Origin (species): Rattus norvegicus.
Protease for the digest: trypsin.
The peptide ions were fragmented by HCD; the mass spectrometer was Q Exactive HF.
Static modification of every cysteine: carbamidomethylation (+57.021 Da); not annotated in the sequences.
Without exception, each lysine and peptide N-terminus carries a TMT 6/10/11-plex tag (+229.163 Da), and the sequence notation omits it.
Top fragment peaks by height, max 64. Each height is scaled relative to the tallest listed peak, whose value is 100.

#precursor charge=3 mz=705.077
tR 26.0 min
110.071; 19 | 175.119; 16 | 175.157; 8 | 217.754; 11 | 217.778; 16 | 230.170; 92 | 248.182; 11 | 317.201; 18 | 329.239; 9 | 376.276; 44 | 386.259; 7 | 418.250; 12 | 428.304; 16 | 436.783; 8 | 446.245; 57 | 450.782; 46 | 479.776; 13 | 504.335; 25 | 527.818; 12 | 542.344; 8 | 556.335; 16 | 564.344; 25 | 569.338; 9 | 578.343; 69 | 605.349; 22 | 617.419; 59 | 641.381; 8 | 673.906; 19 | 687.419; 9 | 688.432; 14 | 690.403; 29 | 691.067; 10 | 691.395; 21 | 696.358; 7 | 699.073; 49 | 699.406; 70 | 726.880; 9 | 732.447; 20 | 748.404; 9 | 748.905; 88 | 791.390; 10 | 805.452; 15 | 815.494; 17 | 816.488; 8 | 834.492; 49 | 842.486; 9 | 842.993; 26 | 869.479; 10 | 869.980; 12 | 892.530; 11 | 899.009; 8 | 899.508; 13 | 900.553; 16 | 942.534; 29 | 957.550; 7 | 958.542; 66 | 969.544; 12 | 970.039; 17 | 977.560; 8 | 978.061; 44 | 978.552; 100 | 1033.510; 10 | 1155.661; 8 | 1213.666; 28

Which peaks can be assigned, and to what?
376.28 y1 +K; 504.34 y2 +Q; 617.42 y3 +L; 732.45 y4 +D; 958.54 y6 +PE; 479.78 y6^2; 1213.67 y9 +PGT; 834.49 y11^2 +PK; 899.01 y12^2 +E; 317.20 b1 +S; 446.25 b2 +E; 900.55 b4 +PK; 450.78 b4^2; 527.82 b6^2 +PG; 578.34 b7^2 +T; 691.40 b9^2 +PE; 748.91 b10^2 +D; 805.45 b11^2 +L; 869.48 b12^2 +Q; 569.34 b7-18^2; 418.25 a2; 699.07 p-18^3; 699.41 p-17^3; 230.17 whole tag; 869.98 b12^2 isotope; 899.51 y12^2 isotope

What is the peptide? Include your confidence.
#1 SEPKPGTPEDLQK, 99%